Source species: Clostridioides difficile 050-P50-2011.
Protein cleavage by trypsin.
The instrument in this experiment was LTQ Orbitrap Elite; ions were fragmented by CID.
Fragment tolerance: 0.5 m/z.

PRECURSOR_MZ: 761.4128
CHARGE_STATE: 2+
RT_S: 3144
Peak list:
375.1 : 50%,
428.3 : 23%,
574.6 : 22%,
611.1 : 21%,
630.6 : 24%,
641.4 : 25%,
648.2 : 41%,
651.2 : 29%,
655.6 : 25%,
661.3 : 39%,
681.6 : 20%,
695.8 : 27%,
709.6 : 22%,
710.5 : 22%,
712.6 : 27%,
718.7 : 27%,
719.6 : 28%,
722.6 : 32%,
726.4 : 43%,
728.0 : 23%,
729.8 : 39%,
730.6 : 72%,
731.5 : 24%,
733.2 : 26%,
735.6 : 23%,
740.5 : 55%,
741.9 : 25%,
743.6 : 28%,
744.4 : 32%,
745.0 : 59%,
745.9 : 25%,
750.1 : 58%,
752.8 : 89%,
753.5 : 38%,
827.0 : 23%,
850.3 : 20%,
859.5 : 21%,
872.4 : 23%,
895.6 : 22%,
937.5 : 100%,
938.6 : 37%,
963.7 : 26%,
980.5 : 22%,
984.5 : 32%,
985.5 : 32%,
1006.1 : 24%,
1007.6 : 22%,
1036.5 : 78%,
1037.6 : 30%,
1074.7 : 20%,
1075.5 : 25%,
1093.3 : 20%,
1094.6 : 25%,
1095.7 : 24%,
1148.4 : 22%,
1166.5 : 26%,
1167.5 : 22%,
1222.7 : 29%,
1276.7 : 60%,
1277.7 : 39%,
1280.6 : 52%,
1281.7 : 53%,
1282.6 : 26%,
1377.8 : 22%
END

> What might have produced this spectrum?
KLDASQDLLYEVK
Posterior probability: 0.98

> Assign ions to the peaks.
375.1 y_3; 428.3 b_4; 651.2 y_5; 752.8 parent-H2O 2+; 984.5 b_9; 1007.6 y_8; 1094.6 y_9; 1148.4 y_10-NH3; 1276.7 b_11; 1277.7 b_11 isotope; 1280.6 y_11; 1281.7 y_11 isotope